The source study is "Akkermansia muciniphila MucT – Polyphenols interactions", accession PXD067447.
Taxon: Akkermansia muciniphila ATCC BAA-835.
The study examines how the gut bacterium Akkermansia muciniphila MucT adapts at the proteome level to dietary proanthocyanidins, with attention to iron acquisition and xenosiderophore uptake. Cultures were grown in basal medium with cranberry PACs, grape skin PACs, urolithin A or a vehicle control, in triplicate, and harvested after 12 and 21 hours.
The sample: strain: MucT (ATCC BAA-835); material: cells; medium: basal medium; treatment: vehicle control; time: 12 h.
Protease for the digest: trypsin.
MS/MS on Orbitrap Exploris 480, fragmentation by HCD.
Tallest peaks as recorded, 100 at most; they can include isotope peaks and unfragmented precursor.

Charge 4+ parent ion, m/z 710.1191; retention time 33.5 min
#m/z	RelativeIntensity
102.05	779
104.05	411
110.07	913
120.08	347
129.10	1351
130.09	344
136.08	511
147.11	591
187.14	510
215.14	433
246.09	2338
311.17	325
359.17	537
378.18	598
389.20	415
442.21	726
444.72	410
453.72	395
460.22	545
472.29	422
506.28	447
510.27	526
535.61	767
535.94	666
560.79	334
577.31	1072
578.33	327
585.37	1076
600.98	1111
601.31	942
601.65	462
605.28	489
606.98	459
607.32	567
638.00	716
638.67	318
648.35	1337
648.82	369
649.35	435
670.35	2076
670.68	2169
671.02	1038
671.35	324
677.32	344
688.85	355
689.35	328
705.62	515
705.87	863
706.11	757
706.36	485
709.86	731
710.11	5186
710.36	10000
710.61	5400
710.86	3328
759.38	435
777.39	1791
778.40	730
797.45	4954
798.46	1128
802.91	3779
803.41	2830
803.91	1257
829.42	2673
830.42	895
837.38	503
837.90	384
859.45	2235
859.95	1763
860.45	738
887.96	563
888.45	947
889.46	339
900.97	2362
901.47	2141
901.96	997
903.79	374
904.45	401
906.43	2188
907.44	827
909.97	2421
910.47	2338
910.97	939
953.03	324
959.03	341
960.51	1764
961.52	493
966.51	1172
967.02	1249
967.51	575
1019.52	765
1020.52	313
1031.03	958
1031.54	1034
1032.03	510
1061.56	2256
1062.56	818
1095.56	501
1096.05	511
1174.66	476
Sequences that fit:
- STKRPGSDLRYDLDITLEEAAKGCAK: 99%
Precursor mass error: +3.0 ppm | Backbone bonds with an ion: 12 of 25 | Source protein: Chaperone protein DnaJ (dnaJ, B2UL09) | Measured neutral mass: 2836.447 Da
Fragment matches: b_14^2+ 802.91, b_14^2+ isotope 803.41, b_8 829.42, b_16^2+ 909.97, b_16-H2O^2+ 900.97, b_16^2+ isotope 910.47, b_15^2+ 859.45, y_9 906.43, y_18^3+ isotope 670.68, b_16-H2O^2+ isotope 901.47, y_18^3+ 670.35, y_8 777.39, b_15^2+ isotope 859.95, y_1-H2O 129.10, y_7 648.35, b_14^2+ 2nd isotope 803.91, b_17^2+ isotope 967.02, b_17^2+ 966.51, y_6 577.31, y_18^3+ 2nd isotope 671.02, b_18^2+ isotope 1031.54, b_16-H2O^2+ 2nd isotope 901.96, b_18^2+ 1031.03, b_16^2+ 2nd isotope 910.97, b_8 isotope 830.42, precursor-NH3^4+ 705.87, y_9 isotope 907.44, immonium E 102.05, b_14^3+ 535.61, y_10 1019.52, precursor-NH3^4+ isotope 706.11, b_15^2+ 2nd isotope 860.45, y_8 isotope 778.40, b_14^3+ isotope 535.94, y_4 378.18, y_1 147.11, b_17^2+ 2nd isotope 967.51, b_16^3+ isotope 607.32, y_10^2+ 510.27, precursor-H2O^4+ 705.62, immonium Y 136.08, int(IT-CO) 187.14, b_18^2+ 2nd isotope 1032.03, b_19^2+ 1095.56, precursor-NH3^4+ 2nd isotope 706.36, b_16^3+ 606.98, y_5 506.28, y_7 isotope 649.35, y_8-H2O 759.38, int(IT) 215.14, y_8^2+ 389.20, y_9-H2O^2+ 444.72, y_9^2+ 453.72, b_12^2+ 688.85, y_1-NH3 130.09, y_11^2+ 560.79, b_12^2+ isotope 689.35, y_18^3+ 3rd isotope 671.35, y_10 isotope 1020.52